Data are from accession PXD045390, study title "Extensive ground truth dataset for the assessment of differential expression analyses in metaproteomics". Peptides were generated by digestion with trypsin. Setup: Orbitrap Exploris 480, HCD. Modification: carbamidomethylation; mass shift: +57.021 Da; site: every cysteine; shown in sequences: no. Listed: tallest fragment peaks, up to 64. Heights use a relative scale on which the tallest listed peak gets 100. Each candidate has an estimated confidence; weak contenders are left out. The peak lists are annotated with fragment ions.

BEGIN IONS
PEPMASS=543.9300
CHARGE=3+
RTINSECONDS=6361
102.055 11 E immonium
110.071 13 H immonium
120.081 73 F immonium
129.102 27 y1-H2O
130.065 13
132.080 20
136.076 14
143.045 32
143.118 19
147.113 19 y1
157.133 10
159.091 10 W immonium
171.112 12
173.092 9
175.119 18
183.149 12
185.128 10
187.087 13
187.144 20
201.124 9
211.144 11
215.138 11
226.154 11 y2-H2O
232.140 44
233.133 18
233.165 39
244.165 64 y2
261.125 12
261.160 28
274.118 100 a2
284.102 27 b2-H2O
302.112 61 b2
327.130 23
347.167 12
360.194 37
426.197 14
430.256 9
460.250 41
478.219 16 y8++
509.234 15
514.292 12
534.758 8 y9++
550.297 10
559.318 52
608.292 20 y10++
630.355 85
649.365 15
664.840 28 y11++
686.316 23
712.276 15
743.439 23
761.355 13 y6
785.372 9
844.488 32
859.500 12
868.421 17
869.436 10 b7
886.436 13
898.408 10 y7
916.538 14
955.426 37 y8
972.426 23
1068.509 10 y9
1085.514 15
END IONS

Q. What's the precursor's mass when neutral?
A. Computed: 1628.768 Da. Method: (m/z − 1.00728) × 3.

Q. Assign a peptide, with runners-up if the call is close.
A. DWLFIGHDCELPK - 99%
Apparently also in the isolation window: M[+15.9949]IVPNDVTIAVIDGR/3 at m/z 543.63, with y1 at 175.119, y2 at 232.140, b2 at 261.125, y3 at 347.167, b3 at 360.194, y4 at 460.250, y5 at 559.318, y6 at 630.355, b6 at 686.316, y7 at 743.439, y8 at 844.488, b8 at 886.436